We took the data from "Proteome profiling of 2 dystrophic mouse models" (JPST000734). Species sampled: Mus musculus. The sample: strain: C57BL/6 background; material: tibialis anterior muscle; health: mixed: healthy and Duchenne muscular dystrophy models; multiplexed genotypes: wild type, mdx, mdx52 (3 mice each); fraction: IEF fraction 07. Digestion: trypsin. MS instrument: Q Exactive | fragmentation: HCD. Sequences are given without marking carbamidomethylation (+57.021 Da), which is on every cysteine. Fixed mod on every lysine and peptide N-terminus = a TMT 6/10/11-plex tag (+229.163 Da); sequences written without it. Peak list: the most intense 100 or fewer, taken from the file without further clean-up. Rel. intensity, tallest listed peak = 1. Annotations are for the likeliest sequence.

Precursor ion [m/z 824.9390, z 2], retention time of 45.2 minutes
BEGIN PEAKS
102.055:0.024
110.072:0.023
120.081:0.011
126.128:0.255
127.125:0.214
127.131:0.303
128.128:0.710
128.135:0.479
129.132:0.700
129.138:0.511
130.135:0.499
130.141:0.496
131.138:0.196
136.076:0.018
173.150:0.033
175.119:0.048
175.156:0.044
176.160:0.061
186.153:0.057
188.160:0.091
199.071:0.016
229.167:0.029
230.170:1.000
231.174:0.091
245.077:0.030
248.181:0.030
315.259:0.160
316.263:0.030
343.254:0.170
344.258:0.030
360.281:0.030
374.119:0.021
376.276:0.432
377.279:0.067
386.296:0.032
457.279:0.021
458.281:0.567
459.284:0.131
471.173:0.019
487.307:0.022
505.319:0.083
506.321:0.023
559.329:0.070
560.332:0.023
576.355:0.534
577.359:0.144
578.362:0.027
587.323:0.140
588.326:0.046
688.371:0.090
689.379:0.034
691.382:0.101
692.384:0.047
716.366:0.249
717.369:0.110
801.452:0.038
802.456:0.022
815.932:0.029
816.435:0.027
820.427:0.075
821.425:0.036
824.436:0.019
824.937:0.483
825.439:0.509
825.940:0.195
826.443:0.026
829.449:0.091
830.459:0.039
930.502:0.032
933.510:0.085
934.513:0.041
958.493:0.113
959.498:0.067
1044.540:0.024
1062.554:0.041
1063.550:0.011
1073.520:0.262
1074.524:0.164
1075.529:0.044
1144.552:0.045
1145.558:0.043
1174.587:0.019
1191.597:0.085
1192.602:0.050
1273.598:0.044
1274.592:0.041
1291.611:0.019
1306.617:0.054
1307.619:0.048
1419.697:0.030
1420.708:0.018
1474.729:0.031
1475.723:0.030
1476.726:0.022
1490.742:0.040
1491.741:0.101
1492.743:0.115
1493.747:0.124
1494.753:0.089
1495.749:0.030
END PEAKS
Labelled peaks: E immonium (102.055), tag reporter (126.128), tag reporter (127.125), tag reporter (127.131), tag reporter (128.128), tag reporter (128.135), tag reporter (129.132), tag reporter (129.138), tag reporter (130.135), tag reporter (130.141), tag reporter (131.138), tag ion (230.170), tag ion+i (231.174), int DE (245.077), a1 (315.259), a1+i (316.263), b1 (343.254), b1+i (344.258), int DEE (374.119), y1 (376.276), y1+i (377.279), b2 (458.281), b2+i (459.284), y2-H2O (487.307), y2 (505.319), y2+i (506.321), a3 (559.329), a3+i (560.332), y3 (576.355), y3+i (577.359), y3+2i (578.362), b3 (587.323), b3+i (588.326), a4 (688.371), a4+i (689.379), y4 (691.382), y4+i (692.384), b4 (716.366), b4+i (717.369), a5 (801.452), a5+i (802.456), parent-H2O²⁺ (815.932), parent-H2O²⁺+i (816.435), y5 (820.427), y5+i (821.425), parent²⁺ (824.937), parent²⁺+i (825.439), parent²⁺+2i (825.940), parent²⁺+3i (826.443), b5 (829.449), b5+i (830.459), a6 (930.502), y6 (933.510), y6+i (934.513), b6 (958.493), b6+i (959.498), y7-H2O (1044.540), y7 (1062.554), y7+i (1063.550), b7 (1073.520), b7+i (1074.524), b7+2i (1075.529), b8 (1144.552), b8+i (1145.558), y8 (1191.597), y8+i (1192.602), b9 (1273.598), b9+i (1274.592), y9 (1306.617), y9+i (1307.619)
Candidates, best first: {"LDEELEDAEK": "99%"}
Modifications: only the fixed ones; Precursor error: +1.5 ppm; Intensity explained: 90%; Bonds covered: 9 of 9; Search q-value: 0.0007; Protein's organism: Mus musculus; Observed mass: 1647.863 Da; Residues the ladder does not order: none